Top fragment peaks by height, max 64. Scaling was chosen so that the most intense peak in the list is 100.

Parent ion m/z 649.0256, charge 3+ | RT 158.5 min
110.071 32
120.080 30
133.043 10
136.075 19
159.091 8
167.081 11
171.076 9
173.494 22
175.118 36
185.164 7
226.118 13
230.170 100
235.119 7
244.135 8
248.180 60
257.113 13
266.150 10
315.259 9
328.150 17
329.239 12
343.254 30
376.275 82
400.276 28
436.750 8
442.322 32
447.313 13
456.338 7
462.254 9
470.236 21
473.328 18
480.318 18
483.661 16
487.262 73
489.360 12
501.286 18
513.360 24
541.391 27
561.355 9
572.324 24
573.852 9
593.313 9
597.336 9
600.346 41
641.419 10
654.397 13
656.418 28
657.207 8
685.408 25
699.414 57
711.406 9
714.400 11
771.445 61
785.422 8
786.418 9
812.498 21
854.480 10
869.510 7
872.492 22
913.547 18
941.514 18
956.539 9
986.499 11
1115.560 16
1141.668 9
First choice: [TMT6plex]-LVVDDTC[Carbamidomethyl]TLVIPQSR
Probability correct: 99%
Molecular formula: C81[13C]4H146N21[15N]O27S
Calculated mass: 1944.0553 Da
Error: -0.2 ppm
Neutral mass: 1944.055 Da
Peak assignments:
110.071 32 n/a
120.080 30 n/a
133.043 10 imm(C(cam))
136.075 19 n/a
159.091 8 n/a
167.081 11 n/a
171.076 9 n/a
173.494 22 n/a
175.118 36 y1
185.164 7 n/a
226.118 13 n/a
230.170 100 cleaved tag
235.119 7 n/a
244.135 8 y4++
248.180 60 n/a
257.113 13 n/a
266.150 10 n/a
315.259 9 a1
328.150 17 n/a
329.239 12 n/a
343.254 30 b1
376.275 82 n/a
400.276 28 n/a
436.750 8 n/a
442.322 32 b2
447.313 13 n/a
456.338 7 n/a
462.254 9 n/a
470.236 21 y4-NH3
473.328 18 n/a
480.318 18 n/a
483.661 16 n/a
487.262 73 y4
489.360 12 n/a
501.286 18 n/a
513.360 24 n/a
541.391 27 b3
561.355 9 n/a
572.324 24 n/a
573.852 9 n/a
593.313 9 n/a
597.336 9 n/a
600.346 41 y5
641.419 10 n/a
654.397 13 n/a
656.418 28 b4
657.207 8 n/a
685.408 25 n/a
699.414 57 y6
711.406 9 n/a
714.400 11 n/a
771.445 61 b5
785.422 8 n/a
786.418 9 n/a
812.498 21 y7
854.480 10 b6-H2O
869.510 7 n/a
872.492 22 b6
913.547 18 y8
941.514 18 n/a
956.539 9 n/a
986.499 11 n/a
1115.560 16 b8-H2O
1141.668 9 n/a

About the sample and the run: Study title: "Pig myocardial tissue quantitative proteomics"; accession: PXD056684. The biological material was derived from Sus scrofa domesticus. Recorded for this sample: strain: Large White; material: myocardial tissue. enzyme=trypsin. The measurements used Orbitrap Fusion as the mass spectrometer and HCD for fragmentation.